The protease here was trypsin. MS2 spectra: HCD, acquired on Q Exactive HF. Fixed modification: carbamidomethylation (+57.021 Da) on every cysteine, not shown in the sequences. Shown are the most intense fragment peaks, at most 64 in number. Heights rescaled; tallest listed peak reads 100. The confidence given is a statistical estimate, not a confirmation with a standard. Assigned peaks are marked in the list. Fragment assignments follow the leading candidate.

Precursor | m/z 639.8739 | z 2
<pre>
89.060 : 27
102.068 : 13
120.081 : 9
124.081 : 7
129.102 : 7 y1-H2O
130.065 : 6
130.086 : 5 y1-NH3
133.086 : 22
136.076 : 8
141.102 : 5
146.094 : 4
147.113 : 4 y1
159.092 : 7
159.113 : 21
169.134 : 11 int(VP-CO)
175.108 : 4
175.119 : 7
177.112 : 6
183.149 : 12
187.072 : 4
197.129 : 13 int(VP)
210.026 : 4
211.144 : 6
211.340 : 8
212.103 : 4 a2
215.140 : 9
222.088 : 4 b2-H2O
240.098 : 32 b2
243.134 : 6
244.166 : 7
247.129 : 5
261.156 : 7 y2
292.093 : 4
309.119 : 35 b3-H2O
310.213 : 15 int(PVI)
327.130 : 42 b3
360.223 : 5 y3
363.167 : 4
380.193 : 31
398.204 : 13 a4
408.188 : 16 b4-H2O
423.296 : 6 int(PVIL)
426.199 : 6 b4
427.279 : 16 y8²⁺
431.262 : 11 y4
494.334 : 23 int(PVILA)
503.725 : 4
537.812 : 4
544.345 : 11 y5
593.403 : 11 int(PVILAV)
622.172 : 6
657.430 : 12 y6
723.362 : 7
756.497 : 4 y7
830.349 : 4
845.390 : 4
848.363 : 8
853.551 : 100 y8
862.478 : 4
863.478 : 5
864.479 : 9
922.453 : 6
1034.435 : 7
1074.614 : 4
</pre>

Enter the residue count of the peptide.
Its length is 12 residues.

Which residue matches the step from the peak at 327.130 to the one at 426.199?
Observed difference: 99.069. Matching residue: valine (V). Residue mass: 99.068.

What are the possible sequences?
[Gln->pyro-Glu]-QQSVPVILAVNK
Confidence: 99%

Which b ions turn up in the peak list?
b2, b3 and b4.